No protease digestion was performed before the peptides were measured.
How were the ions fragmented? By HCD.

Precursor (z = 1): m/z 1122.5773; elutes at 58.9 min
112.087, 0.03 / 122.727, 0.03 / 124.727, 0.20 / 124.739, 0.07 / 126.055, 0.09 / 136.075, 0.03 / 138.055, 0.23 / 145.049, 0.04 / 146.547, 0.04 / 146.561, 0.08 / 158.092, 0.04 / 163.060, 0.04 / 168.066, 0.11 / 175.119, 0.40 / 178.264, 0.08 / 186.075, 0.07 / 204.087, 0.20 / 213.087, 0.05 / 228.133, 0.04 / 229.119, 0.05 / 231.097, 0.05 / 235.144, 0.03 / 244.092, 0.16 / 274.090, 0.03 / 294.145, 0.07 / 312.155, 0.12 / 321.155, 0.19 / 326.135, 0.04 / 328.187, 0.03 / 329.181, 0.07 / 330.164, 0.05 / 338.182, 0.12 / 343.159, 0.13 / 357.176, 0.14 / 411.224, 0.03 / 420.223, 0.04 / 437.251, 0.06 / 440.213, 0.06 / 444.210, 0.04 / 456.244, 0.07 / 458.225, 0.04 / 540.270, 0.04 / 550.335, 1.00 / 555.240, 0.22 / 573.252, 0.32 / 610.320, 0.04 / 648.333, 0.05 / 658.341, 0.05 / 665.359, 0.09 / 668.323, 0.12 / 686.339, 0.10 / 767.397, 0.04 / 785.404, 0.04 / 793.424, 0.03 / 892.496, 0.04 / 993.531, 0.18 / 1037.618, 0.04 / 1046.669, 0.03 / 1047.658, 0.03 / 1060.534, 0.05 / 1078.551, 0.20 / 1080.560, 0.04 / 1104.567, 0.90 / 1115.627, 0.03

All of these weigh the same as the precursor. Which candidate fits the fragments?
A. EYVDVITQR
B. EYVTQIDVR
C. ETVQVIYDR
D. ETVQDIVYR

The answer is D. b and y ion matches: 2 for A, 2 for B, 8 for C and 14 for D.

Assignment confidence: confident, 99%
Peak identities:
- 175.119: y1
- 338.182: y2
- 437.251: y3
- 550.335: y4
- 665.359: y5
- 793.424: y6
- 892.496: y7
- 993.531: y8
- 231.097: b2
- 330.164: b3
- 458.225: b4
- 573.252: b5
- 686.339: b6
- 785.404: b7
- 648.333: y5-NH3
- 440.213: b4-H2O
- 555.240: b5-H2O
- 668.323: b6-H2O
- 767.397: b7-H2O
- 658.341: a6
- 1104.567: prec-H2O
- 228.133: internal VQ
- 229.119: internal DI
- 244.092: internal QD
- 328.187: internal DIV
- 329.181: internal TVQ
- 343.159: internal VQD
- 357.176: internal QDI
- 444.210: internal TVQD
- 456.244: internal VQDI
- 112.087: imm(R-NH3)
- 136.075: imm(Y)